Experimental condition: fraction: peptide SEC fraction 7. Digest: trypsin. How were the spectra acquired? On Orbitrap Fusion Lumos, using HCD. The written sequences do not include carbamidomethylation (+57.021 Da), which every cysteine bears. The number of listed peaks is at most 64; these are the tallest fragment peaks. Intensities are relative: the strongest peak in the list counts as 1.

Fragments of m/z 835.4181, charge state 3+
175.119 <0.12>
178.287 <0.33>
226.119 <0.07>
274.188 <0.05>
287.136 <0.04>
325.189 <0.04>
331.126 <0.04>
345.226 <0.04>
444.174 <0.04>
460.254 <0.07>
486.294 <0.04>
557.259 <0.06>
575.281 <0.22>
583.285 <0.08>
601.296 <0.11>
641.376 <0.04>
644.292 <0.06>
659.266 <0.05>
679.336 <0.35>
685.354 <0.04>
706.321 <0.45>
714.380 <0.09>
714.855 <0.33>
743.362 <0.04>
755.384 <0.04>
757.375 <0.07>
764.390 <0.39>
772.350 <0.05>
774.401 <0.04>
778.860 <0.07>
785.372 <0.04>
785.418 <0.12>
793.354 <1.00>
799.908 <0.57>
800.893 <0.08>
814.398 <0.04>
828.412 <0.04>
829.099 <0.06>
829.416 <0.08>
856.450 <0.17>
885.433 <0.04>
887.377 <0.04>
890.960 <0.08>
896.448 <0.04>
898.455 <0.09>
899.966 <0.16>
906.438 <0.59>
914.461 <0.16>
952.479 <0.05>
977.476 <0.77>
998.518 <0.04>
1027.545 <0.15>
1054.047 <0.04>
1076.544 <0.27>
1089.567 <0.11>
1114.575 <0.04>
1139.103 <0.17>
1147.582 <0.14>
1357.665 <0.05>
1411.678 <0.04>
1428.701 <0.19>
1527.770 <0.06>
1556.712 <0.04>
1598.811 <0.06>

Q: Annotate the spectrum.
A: {"y1 +R": 175.119, "y2 +V": 274.188, "y3 +A": 345.226, "y4 +D": 460.254, "y5 +D": 575.281, "y6 +M": 706.321, "y7 +S": 793.354, "y8 +L": 906.438, "y9 +A": 977.476, "y10 +V": 1076.544, "y11 +A": 1147.582, "y18^2": 952.479, "b4": 287.136, "b7 +NSI": 601.296, "b8 +L": 714.380, "b9 +A": 785.418, "b10 +E": 914.461, "b11 +L": 1027.545, "b12 +S": 1114.575, "b14 +NE": 1357.665, "b15 +A": 1428.701, "b16 +V": 1527.770, "b17 +A": 1598.811, "b7-H2O": 583.285, "b10-H2O": 896.448, "b15-NH3": 1411.678, "p-H2O^3": 829.416, "int SNE": 331.126}

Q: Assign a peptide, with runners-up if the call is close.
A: ASGANSILAELSNEAVALSMDDAVR, probability 99%

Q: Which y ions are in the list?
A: y1, y2, y3, y4, y5, y6, y7, y8, y9, y10, y11 and y18.

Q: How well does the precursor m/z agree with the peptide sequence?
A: theoretical_mz=835.4148; error=+4.0 ppm.

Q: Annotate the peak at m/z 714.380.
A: Peak at m/z 714.380, assigned b8: the first 8 residues (ASGANSIL), charge 1+.